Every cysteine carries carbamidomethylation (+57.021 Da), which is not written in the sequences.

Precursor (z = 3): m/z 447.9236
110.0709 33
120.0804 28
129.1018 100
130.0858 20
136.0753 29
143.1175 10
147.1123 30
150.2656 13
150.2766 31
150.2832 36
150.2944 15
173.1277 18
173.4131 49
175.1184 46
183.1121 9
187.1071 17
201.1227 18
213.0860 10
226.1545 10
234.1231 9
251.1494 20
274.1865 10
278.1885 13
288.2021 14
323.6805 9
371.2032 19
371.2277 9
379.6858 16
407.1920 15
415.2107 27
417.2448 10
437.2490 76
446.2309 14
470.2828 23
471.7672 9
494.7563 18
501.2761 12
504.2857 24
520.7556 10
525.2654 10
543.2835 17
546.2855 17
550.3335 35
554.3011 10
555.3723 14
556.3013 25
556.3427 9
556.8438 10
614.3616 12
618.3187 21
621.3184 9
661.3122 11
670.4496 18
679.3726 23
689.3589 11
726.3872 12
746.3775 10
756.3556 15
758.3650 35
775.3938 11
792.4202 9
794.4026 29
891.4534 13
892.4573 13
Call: KKPPPDEIYVR
How sure: high
Mods: none
Molecular formula: C62H100N16O17
Explained intensity: 37%
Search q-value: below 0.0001
Source protein: Glutathione S-transferase A4 (GSTA4, O15217)
Taxon: Homo sapiens
Measured neutral mass: 1340.749 Da
Ion assignments: 175.1184 = y1, 274.1865 = y2, 437.2490 = y3, 550.3335 = y4, 679.3726 = y5, 794.4026 = y6, 891.4534 = y7, 446.2309 = y7²⁺, 494.7563 = y8²⁺, 543.2835 = y9²⁺, 129.1018 = b2²⁺, 226.1545 = b4²⁺, 792.4202 = b7, 323.6805 = b6-NH3²⁺, 775.3938 = b7-NH3, 407.1920 = int. PPPD, 136.0753 = imm(Y), 892.4573 = y7 M+1
Likely interfering peptide: RTAATLATHELR (3+, m/z 447.25): 288.2021 = y2, 417.2448 = y3, 501.2761 = b5, 554.3011 = y4, 614.3616 = b6, 726.3872 = y6

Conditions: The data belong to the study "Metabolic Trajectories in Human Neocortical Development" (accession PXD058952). Species of origin: Homo sapiens. The protease here was trypsin. Fragmentation: HCD; instrument: Orbitrap Fusion.